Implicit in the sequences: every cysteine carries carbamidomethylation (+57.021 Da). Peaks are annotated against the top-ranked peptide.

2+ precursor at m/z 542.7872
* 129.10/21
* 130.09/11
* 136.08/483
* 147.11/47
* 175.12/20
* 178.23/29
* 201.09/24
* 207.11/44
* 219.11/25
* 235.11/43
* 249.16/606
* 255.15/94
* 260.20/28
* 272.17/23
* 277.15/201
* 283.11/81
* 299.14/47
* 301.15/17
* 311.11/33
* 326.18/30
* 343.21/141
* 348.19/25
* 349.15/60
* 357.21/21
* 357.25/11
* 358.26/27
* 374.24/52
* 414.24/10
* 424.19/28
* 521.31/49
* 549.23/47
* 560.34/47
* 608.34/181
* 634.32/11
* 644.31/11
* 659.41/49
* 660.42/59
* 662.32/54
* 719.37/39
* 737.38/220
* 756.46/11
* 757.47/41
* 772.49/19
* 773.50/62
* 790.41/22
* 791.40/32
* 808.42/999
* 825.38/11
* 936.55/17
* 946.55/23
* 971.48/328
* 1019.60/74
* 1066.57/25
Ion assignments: 808.42 y7 | 249.16 a2 | 136.08 imm. Y | 971.48 y8 | 737.38 y6 | 277.15 b2 | 608.34 y5 | 349.15 SFN internal | 374.24 y3 | 521.31 y4 | 147.11 y1 | 207.11 YA-CO internal | 235.11 YA internal | 719.37 y6-H2O | 791.40 y7-NH3 | 260.20 y2 | 348.19 b3 | 201.09 AE internal | 790.41 y7-H2O | 357.21 y3-NH3 | 129.10 y1-H2O | 825.38 b7 | 130.09 y1-NH3
Putative IDs:
- LYAESFNIK | near certain
Elemental formula: C51H77N11O15; Error: -0.2 ppm; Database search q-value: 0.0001; Order taken from the database: none

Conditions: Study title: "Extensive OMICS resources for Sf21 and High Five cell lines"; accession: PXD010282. The study's record names Spodoptera frugiperda and Trichoplusia ni. Sample details: strain: High Five; material: cells; extract: tryptic peptides, high pH reversed-phase prefractionated; method: MaxQuant Andromeda peak list, HCD FTMS. Enzyme: trypsin. Note that fragments of known charge are reported as if singly charged.